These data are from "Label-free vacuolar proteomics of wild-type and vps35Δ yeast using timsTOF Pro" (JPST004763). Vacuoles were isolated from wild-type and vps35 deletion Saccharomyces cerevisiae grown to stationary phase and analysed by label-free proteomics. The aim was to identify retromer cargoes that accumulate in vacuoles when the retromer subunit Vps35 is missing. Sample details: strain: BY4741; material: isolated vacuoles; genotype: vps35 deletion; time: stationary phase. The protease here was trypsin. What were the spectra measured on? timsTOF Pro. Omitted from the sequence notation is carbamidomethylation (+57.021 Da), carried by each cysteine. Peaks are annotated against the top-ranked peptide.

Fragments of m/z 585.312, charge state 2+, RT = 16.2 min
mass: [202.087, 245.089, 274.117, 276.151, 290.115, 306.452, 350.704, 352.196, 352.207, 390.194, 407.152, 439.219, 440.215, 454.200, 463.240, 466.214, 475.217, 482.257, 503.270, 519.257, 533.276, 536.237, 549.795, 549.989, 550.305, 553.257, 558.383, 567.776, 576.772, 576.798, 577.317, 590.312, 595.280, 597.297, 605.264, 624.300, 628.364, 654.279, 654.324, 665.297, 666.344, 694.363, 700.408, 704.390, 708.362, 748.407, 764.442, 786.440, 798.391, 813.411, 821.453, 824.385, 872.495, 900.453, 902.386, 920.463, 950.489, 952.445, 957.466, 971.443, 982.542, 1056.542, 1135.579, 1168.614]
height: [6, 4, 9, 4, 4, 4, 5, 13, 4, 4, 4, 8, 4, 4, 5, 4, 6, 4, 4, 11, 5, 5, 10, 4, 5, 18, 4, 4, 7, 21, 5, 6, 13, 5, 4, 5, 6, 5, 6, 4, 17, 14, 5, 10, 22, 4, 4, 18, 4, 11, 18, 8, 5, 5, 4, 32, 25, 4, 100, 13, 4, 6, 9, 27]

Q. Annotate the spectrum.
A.
  276.151 y2
  439.219 y3
  553.257 y4
  666.344 y5
  813.411 y6
  900.453 y7
  957.466 y8
  1056.542 y9
  536.237 y4-NH3
  576.798 prec-NH3++
  407.152 internal NYE

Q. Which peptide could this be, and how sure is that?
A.
- LVGSFINYEK (confidence 99%)

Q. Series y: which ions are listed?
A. y2, y3, y4, y5, y6, y7, y8 and y9.